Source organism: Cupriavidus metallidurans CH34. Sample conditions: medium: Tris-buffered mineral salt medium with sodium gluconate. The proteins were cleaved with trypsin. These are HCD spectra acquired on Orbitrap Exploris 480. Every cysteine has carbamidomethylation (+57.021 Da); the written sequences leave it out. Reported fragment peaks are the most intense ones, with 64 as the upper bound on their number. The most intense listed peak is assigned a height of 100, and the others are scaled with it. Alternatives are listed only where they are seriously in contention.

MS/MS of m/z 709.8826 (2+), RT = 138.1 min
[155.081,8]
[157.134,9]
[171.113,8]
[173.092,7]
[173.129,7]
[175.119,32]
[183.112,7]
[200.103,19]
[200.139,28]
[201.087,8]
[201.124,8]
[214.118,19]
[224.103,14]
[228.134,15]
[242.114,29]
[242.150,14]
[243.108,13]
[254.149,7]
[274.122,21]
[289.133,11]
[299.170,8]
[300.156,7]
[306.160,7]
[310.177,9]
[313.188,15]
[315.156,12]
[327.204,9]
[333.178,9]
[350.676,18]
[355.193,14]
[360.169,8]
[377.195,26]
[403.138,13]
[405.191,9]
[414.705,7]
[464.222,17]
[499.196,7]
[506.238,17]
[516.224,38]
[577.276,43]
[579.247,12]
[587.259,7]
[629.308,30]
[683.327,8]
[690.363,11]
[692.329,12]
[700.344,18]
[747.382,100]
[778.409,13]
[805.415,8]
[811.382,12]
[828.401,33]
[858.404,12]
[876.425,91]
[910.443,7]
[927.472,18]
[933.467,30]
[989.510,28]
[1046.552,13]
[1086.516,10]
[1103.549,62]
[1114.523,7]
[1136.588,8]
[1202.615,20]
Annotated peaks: 155.081: b2-H2O, 173.092: b2, 242.114: b3-H2O, 333.178: y3, 355.193: b4-H2O, 464.222: y4, 579.247: y5, 692.329: y6, 805.415: y7, 933.467: y9, 1046.552: y10
Match: ATSLLGAIIDMGEK (prob. 0.90)
Modified residues: none
Theoretical neutral mass: 1417.7487 Da
Bonds covered: 8 of 13
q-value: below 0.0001
From protein: Transcriptional regulator, GntR family (Rmet_5870, Q1LAU7)
Organism: Cupriavidus metallidurans
Measured neutral mass: 1417.751 Da
Likely also present: LCNQIAQVVNIEGIAEAMR, 3+, precursor 710.37. Ions: 175.119: y1, 274.122: b2, 306.160: y2, 377.195: y3, 506.238: y4, 516.224: b4, 577.276: y5, 629.308: b5, 690.363: y6, 700.344: b6, 747.382: y7, 828.401: b7, 876.425: y8, 927.472: b8, 989.510: y9, 1103.549: y10, 1202.615: y11